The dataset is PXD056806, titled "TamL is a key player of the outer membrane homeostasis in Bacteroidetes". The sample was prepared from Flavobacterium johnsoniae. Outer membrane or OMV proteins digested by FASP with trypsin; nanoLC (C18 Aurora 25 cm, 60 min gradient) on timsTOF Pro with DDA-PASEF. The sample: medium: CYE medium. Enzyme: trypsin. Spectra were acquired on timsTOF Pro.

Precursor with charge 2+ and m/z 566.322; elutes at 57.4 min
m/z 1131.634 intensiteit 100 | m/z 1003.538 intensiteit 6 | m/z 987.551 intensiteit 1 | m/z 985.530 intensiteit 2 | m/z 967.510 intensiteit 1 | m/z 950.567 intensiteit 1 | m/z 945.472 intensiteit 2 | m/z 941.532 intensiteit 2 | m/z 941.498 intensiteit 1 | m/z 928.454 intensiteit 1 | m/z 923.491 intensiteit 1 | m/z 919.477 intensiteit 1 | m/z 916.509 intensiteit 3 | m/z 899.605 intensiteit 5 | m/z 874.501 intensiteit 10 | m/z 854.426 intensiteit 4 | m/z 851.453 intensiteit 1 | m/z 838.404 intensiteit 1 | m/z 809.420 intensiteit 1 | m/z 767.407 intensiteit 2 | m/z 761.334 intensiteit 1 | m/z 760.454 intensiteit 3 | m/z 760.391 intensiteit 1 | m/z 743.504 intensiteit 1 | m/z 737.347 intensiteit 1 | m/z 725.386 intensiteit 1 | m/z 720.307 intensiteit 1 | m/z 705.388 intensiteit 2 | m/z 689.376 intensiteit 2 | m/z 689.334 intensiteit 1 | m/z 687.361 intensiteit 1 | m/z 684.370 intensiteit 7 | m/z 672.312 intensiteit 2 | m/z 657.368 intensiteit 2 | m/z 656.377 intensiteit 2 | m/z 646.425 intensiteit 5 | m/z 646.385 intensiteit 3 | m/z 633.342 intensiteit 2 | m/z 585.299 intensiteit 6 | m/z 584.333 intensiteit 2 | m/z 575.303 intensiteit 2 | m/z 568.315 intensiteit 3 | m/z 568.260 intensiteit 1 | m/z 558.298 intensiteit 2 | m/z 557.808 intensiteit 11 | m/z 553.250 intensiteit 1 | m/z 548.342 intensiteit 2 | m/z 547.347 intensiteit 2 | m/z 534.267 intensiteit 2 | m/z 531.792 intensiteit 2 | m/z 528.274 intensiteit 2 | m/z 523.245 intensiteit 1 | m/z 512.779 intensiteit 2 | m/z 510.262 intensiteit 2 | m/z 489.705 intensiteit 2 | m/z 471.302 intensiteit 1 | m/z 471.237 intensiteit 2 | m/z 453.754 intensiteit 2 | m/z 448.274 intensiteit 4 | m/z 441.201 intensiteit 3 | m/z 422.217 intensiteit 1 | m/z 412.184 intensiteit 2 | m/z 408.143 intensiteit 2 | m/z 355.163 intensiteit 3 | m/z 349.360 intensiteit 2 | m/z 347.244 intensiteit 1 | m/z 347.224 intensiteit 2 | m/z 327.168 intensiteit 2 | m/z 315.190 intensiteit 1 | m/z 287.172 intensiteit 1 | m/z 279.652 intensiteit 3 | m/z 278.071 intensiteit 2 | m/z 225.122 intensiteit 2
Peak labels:
347.22  y3 +SLK
448.27  y4 +T
547.35  y5 +V
646.43  y6 +V
760.45  y7 +N
874.50  y8 +N
1003.54  y9 +E
585.30  b5
684.37  b6 +V
985.53  b9 +TSL
355.16  b3-17
767.41  b7-18
854.43  b8-18
967.51  b9-18
656.38  a6
557.81  p-17^2+
1131.63  p
Possible identities:
1. KENNVVTSLK, probability 99%
Explained intensity: 64%; Backbone bonds with an ion: 8 of 9; From protein: TonB-linked outer membrane protein, SusC/RagA family (SAMN05444388_101374, A0A1M5GE35); Residues: 643-652; Species: Flavobacterium johnsoniae; Peptide ends: one end was not made by the enzyme; Order not shown by the fragments: S8-L9